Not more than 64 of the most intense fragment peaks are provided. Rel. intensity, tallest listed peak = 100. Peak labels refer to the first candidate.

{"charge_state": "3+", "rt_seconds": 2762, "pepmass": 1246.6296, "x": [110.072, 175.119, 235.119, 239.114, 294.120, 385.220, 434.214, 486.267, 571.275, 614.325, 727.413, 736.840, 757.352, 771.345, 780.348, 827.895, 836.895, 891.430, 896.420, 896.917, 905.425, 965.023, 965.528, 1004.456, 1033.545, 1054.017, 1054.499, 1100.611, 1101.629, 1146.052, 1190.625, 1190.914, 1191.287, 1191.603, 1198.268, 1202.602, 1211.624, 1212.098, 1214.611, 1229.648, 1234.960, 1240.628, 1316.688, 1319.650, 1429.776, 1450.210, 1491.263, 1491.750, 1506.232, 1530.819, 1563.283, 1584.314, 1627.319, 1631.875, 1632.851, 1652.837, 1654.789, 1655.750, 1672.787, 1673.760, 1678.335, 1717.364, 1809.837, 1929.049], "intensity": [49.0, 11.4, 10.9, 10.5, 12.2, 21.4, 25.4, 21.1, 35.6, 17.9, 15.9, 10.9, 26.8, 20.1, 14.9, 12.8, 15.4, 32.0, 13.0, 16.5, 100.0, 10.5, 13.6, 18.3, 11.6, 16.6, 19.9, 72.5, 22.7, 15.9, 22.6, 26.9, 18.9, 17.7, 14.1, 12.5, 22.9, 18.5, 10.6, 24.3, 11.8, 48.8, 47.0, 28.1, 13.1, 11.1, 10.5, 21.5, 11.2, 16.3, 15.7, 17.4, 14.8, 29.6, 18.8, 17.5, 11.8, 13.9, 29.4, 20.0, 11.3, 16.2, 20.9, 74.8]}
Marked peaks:
385.220 → y3 +HTK
486.267 → y4 +T
614.325 → y5 +Q
727.413 → y6 +I
1100.611 → y9 +PYI
1229.648 → y10 +E
1316.688 → y11 +S
1429.776 → y12 +I
1530.819 → y13 +T
1631.875 → y14 +T
1929.049 → y17 +PTV
965.023 → y17^2
1033.545 → y18^2 +H
1190.625 → y21^2 +NSL
1491.263 → y27^2
1584.314 → y28^2 +W
1652.837 → y29^2 +H
434.214 → b5
571.275 → b6 +H
757.352 → b7 +W
736.840 → b14^2
780.348 → b15^2 +S
1672.787 → b16 +L
836.895 → b16^2
1809.837 → b17 +H
905.425 → b17^2
1054.017 → b20^2 +PTV
1319.650 → b25^2
1506.232 → b28^2 +PYI
235.119 → y4-NH3^2
1211.624 → y10-H2O
771.345 → b15-H2O^2
1654.789 → b16-H2O
1655.750 → b16-NH3
827.895 → b16-H2O^2
896.420 → b17-H2O^2
896.917 → b17-NH3^2
1146.052 → b22-H2O^2
1202.602 → b23-H2O^2
1240.628 → precursor-H2O^3
239.114 → int. TH
110.072 → imm(H)
965.528 → y17^2+i
Top candidate: PAHGAHWTENSLGNSLHPTVTTISEPYIIQTHTK (prob. 0.99)
Modifications: none
Chemical formula: C166H253N47O52
Explained intensity: 74%
Cleavages seen: 18 of 33
Protein match: Leucine-rich repeat-containing protein 4 (LRRC4, Q9HBW1)
Organism: Homo sapiens
Precursor neutral mass: 3736.867 Da

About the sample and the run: Organism: Homo sapiens. Digested with trypsin. Precursor fragmentation: HCD.